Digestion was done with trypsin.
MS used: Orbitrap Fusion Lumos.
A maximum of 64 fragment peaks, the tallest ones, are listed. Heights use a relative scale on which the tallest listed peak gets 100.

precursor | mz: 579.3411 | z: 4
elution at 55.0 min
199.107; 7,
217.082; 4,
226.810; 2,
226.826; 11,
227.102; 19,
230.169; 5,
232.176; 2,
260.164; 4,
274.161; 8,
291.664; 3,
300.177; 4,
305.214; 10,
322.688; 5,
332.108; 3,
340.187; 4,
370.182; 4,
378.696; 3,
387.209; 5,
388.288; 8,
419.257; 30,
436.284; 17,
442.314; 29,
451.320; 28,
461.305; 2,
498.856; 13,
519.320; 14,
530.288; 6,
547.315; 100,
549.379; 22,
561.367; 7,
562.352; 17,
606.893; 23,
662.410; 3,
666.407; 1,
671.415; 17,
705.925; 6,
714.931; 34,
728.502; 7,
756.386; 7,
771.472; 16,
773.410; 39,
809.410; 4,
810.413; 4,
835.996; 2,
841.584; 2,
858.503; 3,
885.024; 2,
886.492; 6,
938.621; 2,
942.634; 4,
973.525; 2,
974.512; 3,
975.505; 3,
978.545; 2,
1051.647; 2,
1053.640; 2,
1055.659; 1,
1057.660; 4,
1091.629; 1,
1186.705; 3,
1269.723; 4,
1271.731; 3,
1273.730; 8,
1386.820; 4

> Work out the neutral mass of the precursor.
The neutral mass is 2313.335 Da, from (m/z − 1.00728) × 4.

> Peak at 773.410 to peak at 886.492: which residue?
The match is leucine or isoleucine (L/I): gap 113.082, residue mass 113.084.

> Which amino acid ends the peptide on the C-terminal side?
Lysine, i.e. K.

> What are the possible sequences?
  (tmtpro)-NQPELSEDTIK(tmtpro)K(tmtpro) 99%

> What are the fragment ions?
- 199.107: internal PE-CO
- 217.082: internal SE
- 227.102: internal PE
- 305.214: intact tag
- 332.108: internal SED
- 340.187: internal PEL
- 419.257: b_1
- 442.314: y_2²⁺
- 451.320: y_1
- 498.856: y_3²⁺
- 519.320: a_2
- 530.288: b_2-NH3
- 547.315: b_2
- 549.379: y_4²⁺
- 606.893: y_5²⁺
- 662.410: y_6-H2O²⁺
- 671.415: y_6²⁺
- 705.925: y_7-H2O²⁺
- 714.931: y_7²⁺
- 756.386: b_4-NH3
- 771.472: y_8²⁺
- 773.410: b_4
- 835.996: y_9²⁺
- 858.503: a_5
- 886.492: b_5
- 973.525: b_6

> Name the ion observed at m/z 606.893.
m/z: 606.893 | Ion: y_5²⁺ | Description: the last 5 residues (DTIKK), charge 2+

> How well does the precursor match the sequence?
Theoretical m/z = 579.3413, thus error = -0.4 ppm.

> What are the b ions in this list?
b1, b2, b4, b5 and b6.

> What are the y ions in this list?
y1, y2, y3, y4, y5, y6, y7, y8 and y9.